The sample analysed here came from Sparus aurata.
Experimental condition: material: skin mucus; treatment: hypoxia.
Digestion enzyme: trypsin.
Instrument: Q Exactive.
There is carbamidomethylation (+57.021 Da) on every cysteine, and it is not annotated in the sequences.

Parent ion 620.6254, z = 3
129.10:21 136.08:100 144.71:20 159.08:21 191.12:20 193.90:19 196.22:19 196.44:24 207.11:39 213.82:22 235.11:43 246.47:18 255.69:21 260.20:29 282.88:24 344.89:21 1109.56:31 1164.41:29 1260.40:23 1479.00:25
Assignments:
  136.08 imm Y
  235.11 b2
  207.11 a2
  1109.56 y10
  260.20 y2
  129.10 y1-H2O
Candidate: YAEMQQSVGRYGDDLK
How sure: 60%